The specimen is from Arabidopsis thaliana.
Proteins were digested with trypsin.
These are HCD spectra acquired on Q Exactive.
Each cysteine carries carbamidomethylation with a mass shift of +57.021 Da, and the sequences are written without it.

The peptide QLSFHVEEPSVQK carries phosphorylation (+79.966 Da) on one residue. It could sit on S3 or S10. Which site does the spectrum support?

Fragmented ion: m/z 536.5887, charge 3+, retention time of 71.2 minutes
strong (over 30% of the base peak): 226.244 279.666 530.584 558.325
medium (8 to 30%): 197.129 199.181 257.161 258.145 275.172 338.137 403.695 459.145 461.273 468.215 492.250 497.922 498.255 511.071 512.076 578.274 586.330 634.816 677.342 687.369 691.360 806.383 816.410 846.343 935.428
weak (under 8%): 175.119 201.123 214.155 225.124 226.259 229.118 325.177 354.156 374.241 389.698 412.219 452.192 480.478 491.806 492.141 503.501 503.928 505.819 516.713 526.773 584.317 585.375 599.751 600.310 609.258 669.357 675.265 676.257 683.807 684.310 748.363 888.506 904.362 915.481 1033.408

Result: site S3, QLS[Phospho]FHVEEPSVQK. Ion evidence (y5++ at 279.666, y5 at 558.325 and y7 at 816.410) fits S3, not S10.

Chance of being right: 0.99
Annotated peaks: 201.123 = int. VE-CO, 214.155 = a2, 225.124 = b2-NH3, 229.118 = int. VE, 257.161 = y2-H2O, 258.145 = y2-NH3, 275.172 = y2, 279.666 = y5++, 338.137 = b5-H2O++, 374.241 = y3, 412.219 = int. PSVQ, 452.192 = b7-H2O++, 461.273 = y4, 503.928 = prec-H3PO4+++, 516.713 = b8-H2O++, 526.773 = y9++, 530.584 = prec-H2O+++, 558.325 = y5, 600.310 = y10++, 634.816 = y11-H3PO4++, 669.357 = y6-H2O, 675.265 = b5-H2O, 676.257 = b5-NH3, 683.807 = y11++, 684.310 = y11++ isotope, 687.369 = y6, 691.360 = y12-H3PO4++, 816.410 = y7, 904.362 = b7-NH3, 915.481 = y8, 1033.408 = b8-NH3